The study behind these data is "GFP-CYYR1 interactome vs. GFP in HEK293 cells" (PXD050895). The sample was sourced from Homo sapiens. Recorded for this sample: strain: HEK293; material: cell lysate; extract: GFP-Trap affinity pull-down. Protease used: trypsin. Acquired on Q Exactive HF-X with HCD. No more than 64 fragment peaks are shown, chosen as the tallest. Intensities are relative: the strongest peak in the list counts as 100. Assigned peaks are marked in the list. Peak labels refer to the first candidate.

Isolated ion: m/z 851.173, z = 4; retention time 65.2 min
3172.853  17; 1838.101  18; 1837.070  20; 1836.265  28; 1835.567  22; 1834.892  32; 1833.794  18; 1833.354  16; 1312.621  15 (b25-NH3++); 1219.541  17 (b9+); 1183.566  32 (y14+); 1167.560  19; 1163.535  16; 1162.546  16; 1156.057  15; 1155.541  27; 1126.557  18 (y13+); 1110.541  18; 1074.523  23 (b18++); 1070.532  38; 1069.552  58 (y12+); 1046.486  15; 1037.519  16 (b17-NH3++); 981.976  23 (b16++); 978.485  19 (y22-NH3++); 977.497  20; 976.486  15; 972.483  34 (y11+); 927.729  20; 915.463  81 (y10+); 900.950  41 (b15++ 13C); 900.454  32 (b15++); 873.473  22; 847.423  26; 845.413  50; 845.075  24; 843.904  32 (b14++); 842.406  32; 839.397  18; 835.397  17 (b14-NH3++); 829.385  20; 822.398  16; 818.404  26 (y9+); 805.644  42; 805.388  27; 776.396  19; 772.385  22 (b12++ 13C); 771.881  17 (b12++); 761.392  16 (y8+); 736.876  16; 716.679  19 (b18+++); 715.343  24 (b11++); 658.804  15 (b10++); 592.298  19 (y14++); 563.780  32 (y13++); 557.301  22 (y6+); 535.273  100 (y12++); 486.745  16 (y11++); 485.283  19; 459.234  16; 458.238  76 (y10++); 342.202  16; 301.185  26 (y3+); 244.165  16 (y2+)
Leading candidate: RKELEQVC[+119.0041]NPIISGLYQGAGGPGPGGFGAQGPK - 80% / another sequence or form - 20%
Precursor neutral mass: 3400.663 Da